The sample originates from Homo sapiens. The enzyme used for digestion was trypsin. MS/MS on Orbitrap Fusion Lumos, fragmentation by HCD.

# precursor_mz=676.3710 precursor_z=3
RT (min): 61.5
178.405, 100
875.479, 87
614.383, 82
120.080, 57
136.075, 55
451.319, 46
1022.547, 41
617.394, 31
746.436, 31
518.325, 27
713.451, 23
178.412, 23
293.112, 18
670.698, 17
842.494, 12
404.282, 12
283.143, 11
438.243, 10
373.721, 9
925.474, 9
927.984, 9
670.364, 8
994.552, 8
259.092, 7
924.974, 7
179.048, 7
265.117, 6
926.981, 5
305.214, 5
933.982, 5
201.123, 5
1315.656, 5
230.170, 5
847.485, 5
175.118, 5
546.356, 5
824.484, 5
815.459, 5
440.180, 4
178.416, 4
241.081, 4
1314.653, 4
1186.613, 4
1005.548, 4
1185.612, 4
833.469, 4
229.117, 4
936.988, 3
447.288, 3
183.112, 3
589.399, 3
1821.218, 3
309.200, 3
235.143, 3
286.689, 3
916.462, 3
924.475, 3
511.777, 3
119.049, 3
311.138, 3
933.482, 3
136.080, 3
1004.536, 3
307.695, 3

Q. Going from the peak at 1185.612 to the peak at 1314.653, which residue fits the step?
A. It works out to 129.041, which fits glutamate (E) (residue mass 129.043).

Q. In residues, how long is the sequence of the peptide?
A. It has 11 residues.

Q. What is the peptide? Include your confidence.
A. [+304.2071]-VNVEEFYEVYK[+304.2071] - very high

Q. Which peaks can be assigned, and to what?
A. {"b5": 875.479, "y2": 614.383, "F immonium": 120.080, "Y immonium": 136.075, "y1": 451.319, "b6": 1022.547, "b3": 617.394, "b4": 746.436, "b2": 518.325, "y3": 713.451, "internal YE": 293.112, "prec-17^3": 670.698, "y4": 842.494, "b1": 404.282, "internal FY-28": 283.143, "prec-18^3": 670.364, "a6": 994.552, "internal EE": 259.092, "internal YE-28": 265.117, "cleaved tag": 305.214, "internal VE-28": 201.123, "b8 iso1": 1315.656, "a5": 847.485, "y4-18": 824.484, "internal EFY": 440.180, "internal EE-18": 241.081, "b8": 1314.653, "b7 iso1": 1186.613, "y5": 1005.548, "b7": 1185.612, "internal VE": 229.117, "a3": 589.399, "internal FY": 311.138, "b6-18": 1004.536, "y2^2": 307.695}

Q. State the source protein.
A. Nucleoside diphosphate kinase homolog 7 (NME7, Q9Y5B8), residues 279 to 289.

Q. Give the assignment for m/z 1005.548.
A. Peak m/z 1005.548 -> y5: the last 5 residues (YEVYK), charge 1+.